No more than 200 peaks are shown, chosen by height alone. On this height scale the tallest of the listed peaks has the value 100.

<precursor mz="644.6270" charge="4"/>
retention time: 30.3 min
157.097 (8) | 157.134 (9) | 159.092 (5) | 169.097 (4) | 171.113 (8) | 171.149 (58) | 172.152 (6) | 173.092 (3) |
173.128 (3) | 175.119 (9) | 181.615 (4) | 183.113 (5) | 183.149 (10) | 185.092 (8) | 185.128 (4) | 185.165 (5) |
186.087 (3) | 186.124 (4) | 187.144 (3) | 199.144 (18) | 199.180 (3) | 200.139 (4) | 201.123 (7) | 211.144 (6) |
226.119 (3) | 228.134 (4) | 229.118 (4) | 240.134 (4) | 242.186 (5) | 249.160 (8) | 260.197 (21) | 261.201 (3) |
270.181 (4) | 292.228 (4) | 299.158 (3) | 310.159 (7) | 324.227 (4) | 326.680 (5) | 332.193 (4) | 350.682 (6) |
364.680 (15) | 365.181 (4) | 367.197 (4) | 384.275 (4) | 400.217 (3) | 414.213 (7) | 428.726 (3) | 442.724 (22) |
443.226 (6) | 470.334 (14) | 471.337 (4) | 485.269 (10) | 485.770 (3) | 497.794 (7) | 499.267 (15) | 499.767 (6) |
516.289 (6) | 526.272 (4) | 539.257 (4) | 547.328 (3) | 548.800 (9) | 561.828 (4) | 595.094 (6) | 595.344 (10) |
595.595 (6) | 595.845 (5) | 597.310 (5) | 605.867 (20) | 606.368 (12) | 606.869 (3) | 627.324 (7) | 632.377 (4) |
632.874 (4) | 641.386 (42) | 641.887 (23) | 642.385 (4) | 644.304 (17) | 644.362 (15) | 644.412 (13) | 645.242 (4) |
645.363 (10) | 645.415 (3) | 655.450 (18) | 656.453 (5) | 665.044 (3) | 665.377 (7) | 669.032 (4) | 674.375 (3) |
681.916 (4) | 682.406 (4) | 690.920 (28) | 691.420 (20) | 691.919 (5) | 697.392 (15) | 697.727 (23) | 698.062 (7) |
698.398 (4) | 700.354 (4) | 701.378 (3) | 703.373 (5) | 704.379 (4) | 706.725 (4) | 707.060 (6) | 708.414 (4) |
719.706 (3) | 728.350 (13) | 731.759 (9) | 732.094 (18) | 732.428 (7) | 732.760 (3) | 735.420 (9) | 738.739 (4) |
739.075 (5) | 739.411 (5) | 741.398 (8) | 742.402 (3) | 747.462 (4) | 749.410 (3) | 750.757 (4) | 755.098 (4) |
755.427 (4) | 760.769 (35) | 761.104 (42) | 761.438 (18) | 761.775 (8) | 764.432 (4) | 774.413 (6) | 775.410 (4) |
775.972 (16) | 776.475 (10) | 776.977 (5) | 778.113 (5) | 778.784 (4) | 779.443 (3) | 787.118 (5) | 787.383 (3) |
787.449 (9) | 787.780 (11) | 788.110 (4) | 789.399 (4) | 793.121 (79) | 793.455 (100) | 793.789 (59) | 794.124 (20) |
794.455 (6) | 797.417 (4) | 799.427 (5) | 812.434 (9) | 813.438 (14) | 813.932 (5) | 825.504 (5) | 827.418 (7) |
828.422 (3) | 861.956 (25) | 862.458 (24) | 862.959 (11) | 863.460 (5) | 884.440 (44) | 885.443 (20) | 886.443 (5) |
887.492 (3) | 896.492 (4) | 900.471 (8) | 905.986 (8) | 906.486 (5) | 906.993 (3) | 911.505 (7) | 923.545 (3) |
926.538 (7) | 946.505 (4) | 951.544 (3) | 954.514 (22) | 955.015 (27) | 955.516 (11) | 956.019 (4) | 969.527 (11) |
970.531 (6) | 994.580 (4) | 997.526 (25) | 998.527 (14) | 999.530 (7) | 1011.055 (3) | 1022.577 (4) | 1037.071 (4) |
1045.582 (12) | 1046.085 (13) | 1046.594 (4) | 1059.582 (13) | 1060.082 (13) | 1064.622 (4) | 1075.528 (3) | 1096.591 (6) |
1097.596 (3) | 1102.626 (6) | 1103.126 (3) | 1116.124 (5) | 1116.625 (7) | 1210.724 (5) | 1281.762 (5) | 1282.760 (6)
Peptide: VVPSANRAMVGIVAGGGRIDK[+57.0215]PILK
Chance of being right: 75%
Other possibilities: none of these, probability 25%
Observed mass: 2574.479 Da
Annotated peaks: a2 (171.15); a2 iso1 (172.15); int(AGG) (186.09); y3^2 (187.14); b2 (199.14); int(VAG) (228.13); y2-18 (242.19); y2 (260.20); y2 iso1 (261.20); int(VGI) (270.18); int(PIL) (324.23); y4 (470.33); y4 iso1 (471.34); int(PSANR) (526.27); y23^4 (595.09); y23^4 iso1 (595.34); y23^4 iso2 (595.60); y23^4 iso3 (595.85); int(PSANRA) (597.31); y11^2 (605.87); y11^2 iso1 (606.37); y11^2 iso2 (606.87); y12-18^2 (632.38); y12-18^2 iso1 (632.87); y12^2 (641.39); y12^2 iso1 (641.89); y12^2 iso2 (642.39); y5 (655.45); y5 iso1 (656.45); b14-18^2 (674.38); y13-18^2 (681.92); y13-17^2 (682.41); y13^2 (690.92); y13^2 iso1 (691.42); y13^2 iso2 (691.92); y21^3 (731.76); y21^3 iso1 (732.09); y21^3 iso2 (732.43); y21^3 iso3 (732.76); y14^2 (747.46); y22^3 (760.77); y22^3 iso1 (761.10); y22^3 iso2 (761.44); y22^3 iso3 (761.78); y15^2 (775.97); y15^2 iso1 (776.48); y15^2 iso2 (776.98); y23^3 (793.12); y23^3 iso1 (793.46); y23^3 iso2 (793.79); y23^3 iso3 (794.12); y16^2 (825.50); y18^2 (926.54); y11 (1210.72); y12 (1281.76); y12 iso1 (1282.76)

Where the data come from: Source organism: Drosophila melanogaster. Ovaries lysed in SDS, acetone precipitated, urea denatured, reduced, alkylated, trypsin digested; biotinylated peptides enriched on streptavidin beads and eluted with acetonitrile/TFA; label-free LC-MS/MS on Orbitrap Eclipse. Sample details: material: ovary; genotype: transgenic Zucchini-TurboID; treatment: bait: Zucchini-TurboID; extract: streptavidin-enriched biotinylated peptides. Proteolysis was carried out with trypsin. Note that the data were acquired on Orbitrap Eclipse with HCD fragmentation.